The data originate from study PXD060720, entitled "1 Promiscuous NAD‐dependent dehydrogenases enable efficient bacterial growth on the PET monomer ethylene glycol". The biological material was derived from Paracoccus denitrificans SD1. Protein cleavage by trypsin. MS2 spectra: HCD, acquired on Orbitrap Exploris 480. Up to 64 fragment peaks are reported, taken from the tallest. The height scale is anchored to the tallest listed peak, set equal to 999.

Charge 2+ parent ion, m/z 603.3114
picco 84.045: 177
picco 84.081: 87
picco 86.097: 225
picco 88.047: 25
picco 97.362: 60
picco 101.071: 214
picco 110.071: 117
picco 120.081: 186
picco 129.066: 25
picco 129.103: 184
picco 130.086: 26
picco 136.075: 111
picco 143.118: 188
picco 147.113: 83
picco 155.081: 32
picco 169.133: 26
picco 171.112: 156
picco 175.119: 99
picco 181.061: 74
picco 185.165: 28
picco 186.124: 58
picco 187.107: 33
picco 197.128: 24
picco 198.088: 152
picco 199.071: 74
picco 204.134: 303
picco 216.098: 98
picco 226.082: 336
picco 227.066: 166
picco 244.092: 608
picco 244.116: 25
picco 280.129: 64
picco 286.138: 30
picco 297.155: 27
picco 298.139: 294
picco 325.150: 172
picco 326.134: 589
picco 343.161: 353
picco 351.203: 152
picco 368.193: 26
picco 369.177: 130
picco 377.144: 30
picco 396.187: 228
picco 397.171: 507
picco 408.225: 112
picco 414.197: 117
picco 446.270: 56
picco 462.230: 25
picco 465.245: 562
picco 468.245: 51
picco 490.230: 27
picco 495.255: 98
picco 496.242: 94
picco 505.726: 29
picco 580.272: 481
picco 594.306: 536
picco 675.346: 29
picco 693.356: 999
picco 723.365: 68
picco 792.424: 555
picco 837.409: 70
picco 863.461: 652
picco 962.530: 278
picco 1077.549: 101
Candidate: QDVAVLDGGFGK
Estimated probability: 0.99
Competing matches: -
Modifications: none; Calculated monoisotopic mass: 1204.6088 Da; Cleavages seen: 11 of 11; Precursor neutral mass: 1204.608 Da
Peaks accounted for:
y_7 693.356
y_9 863.461
b_2 244.092
b_3-NH3 326.134
y_5 465.245
y_8 792.424
parent-H2O(2+) 594.306
b_4-NH3 397.171
y_6 580.272
b_3 343.161
b_2-H2O 226.082
y_2 204.134
y_10 962.530
b_4-H2O 396.187
immonium L/I 86.097
a_1 101.071
internal-VA-CO 143.118
immonium F 120.081
y_1-H2O 129.103
immonium Q-NH3 84.045
b_3-H2O 325.150
b_2-NH3 227.066
internal-VA 171.112
y_3 351.203
b_4 414.197
y_4 408.225
y_11 1077.549
b_5-H2O 495.255
a_2 216.098
b_5-NH3 496.242
immonium K-NH3 84.081
y_1 147.113
b_9-H2O 837.409
b_7-H2O 723.365
y_2-H2O 186.124
y_2-NH3 187.107
internal-DVA 286.138
internal-DGGF 377.144
y_7-H2O 675.346
y_1-NH3 130.086